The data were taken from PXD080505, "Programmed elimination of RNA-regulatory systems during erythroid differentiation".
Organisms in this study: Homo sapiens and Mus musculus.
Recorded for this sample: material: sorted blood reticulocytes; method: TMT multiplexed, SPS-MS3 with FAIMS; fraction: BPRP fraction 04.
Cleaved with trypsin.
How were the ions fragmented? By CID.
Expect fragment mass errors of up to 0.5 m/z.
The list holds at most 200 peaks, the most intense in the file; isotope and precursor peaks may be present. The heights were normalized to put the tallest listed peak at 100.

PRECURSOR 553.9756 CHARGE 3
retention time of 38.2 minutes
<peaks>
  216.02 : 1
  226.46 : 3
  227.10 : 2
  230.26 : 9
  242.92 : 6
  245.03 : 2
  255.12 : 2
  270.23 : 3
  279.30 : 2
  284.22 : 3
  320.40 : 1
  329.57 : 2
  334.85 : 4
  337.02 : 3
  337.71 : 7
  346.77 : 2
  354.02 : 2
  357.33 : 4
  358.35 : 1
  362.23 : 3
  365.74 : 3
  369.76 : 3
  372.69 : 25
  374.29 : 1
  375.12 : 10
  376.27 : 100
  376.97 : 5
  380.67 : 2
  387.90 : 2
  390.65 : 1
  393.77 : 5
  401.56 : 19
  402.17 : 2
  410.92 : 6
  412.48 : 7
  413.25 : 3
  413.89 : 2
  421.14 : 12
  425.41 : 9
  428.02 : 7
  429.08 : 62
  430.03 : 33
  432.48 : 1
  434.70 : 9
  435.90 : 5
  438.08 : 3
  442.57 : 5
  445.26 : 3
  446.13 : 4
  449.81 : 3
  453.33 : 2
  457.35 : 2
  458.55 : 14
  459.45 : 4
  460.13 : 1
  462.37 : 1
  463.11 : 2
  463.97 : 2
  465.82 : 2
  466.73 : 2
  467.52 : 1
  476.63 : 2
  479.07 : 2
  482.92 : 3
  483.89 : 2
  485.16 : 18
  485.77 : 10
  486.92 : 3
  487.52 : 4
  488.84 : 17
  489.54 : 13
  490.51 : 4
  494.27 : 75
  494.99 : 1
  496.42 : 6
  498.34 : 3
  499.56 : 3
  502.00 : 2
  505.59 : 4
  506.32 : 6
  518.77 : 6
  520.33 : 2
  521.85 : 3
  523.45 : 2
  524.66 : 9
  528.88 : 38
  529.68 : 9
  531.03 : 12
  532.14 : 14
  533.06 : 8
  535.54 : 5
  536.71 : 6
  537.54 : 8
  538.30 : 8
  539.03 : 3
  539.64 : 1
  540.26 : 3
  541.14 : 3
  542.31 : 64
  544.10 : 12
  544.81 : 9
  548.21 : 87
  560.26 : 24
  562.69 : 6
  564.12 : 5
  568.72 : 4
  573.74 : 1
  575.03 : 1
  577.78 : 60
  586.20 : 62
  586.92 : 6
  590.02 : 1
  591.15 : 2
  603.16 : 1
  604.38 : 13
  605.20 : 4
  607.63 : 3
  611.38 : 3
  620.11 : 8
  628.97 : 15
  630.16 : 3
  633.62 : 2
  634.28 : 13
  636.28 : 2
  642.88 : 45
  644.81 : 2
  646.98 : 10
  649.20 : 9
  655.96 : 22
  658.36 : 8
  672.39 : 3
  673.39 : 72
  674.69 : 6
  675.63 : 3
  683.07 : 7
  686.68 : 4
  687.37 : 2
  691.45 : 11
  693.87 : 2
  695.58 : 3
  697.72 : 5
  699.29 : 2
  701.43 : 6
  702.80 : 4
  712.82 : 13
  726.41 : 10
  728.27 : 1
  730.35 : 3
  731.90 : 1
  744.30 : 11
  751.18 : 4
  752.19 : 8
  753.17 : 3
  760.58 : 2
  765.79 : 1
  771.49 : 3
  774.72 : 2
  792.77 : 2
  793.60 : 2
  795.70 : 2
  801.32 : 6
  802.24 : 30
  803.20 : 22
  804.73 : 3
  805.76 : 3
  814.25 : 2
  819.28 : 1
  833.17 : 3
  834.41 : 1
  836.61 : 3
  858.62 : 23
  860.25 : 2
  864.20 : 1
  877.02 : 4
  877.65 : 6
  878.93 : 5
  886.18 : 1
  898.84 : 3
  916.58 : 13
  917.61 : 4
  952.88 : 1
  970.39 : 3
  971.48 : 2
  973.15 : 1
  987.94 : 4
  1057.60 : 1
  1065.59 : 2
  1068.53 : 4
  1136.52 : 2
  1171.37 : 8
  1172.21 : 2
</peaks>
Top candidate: (tmt)-QAMLENAS(-h2o)DIK(tmt) [0.25]
Peak identities: y1+ (376.27), prec-H2O+++ (548.21), y7++ or b7++ (494.27), y4+ or b4+ (673.39), b9++ (586.20), b10++ (642.88), b8++ (528.88), y5++ (372.69), b3+ (560.26), y6+ (858.62), y3+ (604.38), b6+ (916.58), y5+ (744.30), y5-H2O+ (726.41), y3+ 13C (605.20), b6+ 13C (917.61)